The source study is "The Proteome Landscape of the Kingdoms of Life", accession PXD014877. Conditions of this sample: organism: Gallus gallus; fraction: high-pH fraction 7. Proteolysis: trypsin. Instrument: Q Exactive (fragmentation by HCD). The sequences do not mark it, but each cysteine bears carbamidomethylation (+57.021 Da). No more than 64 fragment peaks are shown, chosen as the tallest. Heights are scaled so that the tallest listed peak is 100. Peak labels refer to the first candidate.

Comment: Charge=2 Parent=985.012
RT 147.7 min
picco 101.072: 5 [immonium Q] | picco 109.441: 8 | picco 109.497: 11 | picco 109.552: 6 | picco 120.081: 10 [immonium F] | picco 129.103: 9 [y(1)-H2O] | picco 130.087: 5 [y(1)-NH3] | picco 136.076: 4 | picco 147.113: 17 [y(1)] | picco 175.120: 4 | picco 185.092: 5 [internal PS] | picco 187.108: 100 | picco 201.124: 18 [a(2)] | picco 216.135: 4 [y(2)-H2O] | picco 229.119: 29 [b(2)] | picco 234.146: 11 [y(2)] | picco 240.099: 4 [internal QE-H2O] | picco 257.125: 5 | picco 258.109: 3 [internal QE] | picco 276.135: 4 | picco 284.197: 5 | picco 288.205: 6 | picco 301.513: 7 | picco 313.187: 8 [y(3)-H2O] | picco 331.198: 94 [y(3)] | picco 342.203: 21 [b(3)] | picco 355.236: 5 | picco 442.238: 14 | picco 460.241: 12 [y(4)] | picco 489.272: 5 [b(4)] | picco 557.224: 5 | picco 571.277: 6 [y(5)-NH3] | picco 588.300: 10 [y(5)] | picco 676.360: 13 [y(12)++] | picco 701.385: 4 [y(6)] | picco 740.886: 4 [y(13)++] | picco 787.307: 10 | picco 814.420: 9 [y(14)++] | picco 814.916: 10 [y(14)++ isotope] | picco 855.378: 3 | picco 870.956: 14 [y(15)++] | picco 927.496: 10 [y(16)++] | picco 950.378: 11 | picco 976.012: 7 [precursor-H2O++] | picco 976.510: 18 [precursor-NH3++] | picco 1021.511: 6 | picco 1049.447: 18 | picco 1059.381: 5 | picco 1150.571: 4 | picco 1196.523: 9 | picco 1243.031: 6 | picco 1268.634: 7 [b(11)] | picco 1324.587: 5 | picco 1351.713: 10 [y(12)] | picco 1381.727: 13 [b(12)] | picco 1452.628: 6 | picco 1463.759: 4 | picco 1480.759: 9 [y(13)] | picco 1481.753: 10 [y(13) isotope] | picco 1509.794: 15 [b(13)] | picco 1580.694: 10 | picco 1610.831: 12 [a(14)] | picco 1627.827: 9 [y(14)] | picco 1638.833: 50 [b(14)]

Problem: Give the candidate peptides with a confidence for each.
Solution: DILFEGGPRPWIQEPSK
ID confidence: secure, 99%

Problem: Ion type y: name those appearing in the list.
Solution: y1, y2, y3, y4, y5, y6, y12, y13, y14, y15 and y16.